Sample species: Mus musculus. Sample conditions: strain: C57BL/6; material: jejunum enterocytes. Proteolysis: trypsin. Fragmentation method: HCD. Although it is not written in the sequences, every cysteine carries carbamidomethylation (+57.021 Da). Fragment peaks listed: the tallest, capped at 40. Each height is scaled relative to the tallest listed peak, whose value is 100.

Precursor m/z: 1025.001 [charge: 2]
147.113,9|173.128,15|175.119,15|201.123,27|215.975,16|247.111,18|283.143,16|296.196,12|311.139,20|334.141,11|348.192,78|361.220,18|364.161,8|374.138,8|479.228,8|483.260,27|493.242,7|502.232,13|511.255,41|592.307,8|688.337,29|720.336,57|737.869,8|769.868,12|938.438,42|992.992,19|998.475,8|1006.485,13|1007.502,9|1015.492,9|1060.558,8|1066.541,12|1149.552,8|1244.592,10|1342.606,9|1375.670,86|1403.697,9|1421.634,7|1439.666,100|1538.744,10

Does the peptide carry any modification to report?
Yes, specifically oxidation on M8.

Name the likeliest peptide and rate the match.
SIFYVPEM(ox)KPSMFDVSR
Conf.: fairly confident
Could also be: -

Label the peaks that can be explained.
| m/z | ion |
|---|---|
| 1439.666 | y12 |
| 1375.670 | y12-CH4SO |
| 348.192 | b3 |
| 720.336 | y12(2+) |
| 938.438 | y8 |
| 511.255 | b4 |
| 688.337 | y12-CH4SO(2+) |
| 483.260 | a4 |
| 201.123 | b2 |
| 311.139 | internal-FY |
| 992.992 | precursor-CH4SO(2+) |
| 361.220 | y3 |
| 283.143 | internal-FY-CO |
| 175.119 | y1 |
| 173.128 | a2 |
| 502.232 | internal-PEM(ox)K |
| 769.868 | y13(2+) |
| 1066.541 | y9 |
| 1538.744 | y13 |
| 1342.606 | y11 |
| 592.307 | b5-H2O |
| 737.869 | y13-CH4SO(2+) |
| 374.138 | internal-PEM(ox) |
| 493.242 | b4-H2O |

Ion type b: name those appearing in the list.
b2, b3 and b4.